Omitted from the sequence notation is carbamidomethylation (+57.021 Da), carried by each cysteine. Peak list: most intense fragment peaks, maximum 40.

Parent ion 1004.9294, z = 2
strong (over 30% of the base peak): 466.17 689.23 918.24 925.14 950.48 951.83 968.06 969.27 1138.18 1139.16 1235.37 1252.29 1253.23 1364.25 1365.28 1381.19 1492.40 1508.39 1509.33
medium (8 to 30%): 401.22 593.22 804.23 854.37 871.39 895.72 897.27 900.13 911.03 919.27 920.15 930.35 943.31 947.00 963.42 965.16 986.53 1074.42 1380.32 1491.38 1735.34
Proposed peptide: TNNAVQQN(deam)GYNDDGNEVR
Confidence: 80%
Other candidates: TNN(deam)AVQQNGYNDDGNEVR - 5%
Protein match: Outer-membrane porin D (oprQ, Q88R66) | Position in protein: 412-429 | Organism: Pseudomonas putida | Precursor neutral mass: 2007.844 Da
Marked peaks, taking the likeliest candidate: 401.22 (b(4)) | 689.23 (y(6)) | 804.23 (y(7)) | 854.37 (b(8)-NH3) | 871.39 (b(8)) | 897.27 (y(16)²⁺) | 900.13 (y(8)-H2O or a(9)) | 911.03 (b(9)-NH3) | 918.24 (y(8)) | 919.27 (y(8) iso1) | 1074.42 (b(10)-NH3) | 1138.18 (y(10)) | 1139.16 (y(10) iso1) | 1253.23 (y(11)) | 1381.19 (y(12)) | 1491.38 (y(13)-H2O) | 1492.40 (b(14)) | 1509.33 (y(13)) | 1735.34 (b(16))

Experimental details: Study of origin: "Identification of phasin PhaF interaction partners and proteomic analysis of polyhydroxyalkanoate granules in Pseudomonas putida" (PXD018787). Source species: Pseudomonas putida KT2440. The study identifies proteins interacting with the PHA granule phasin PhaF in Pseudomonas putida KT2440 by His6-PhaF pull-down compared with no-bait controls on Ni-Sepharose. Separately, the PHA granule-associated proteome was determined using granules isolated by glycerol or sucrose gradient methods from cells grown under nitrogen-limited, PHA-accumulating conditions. The sample: strain: KT2440; material: PHA granules; medium: M63 nitrogen-limited minimal medium with 15 mM sodium octanoate; time: 24 hours; extract: glycerol gradient granule isolation. Digest: trypsin. The fragmentation method was CID, and the measurements were made on LTQ Orbitrap Velos. The fragment scans are low resolution (about ±0.5 m/z).